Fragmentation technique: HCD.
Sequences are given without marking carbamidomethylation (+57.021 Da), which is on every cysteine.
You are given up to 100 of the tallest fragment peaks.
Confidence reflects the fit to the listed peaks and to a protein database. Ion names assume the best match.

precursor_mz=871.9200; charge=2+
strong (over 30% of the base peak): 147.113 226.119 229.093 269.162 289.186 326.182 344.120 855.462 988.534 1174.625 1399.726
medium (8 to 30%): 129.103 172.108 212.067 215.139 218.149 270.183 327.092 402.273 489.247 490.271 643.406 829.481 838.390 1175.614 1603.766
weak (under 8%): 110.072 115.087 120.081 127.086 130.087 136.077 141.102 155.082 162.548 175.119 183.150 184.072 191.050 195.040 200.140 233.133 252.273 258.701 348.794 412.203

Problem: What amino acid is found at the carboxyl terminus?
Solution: Residue: lysine (K).

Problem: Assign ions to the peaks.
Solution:
y1+ +K 147.113
y2+ +A 218.149
y3+ +A 289.186
y4+ +I 402.273
y6+ +QL 643.406
y9+ +SEE 988.534
y10+ +W 1174.625
y12+ +PQ 1399.726
b2+ +NN 229.093
b3+ +D 344.120
y1-H2O+ 129.103
y1-NH3+ 130.087
y2-H2O+ 200.140
b2-NH3+ 212.067
b3-NH3+ 327.092
int. PQ 226.119

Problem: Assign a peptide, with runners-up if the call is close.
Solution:
1) NNDPQWSEEQLIAAK | 99%

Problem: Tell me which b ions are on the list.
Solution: b2 and b3.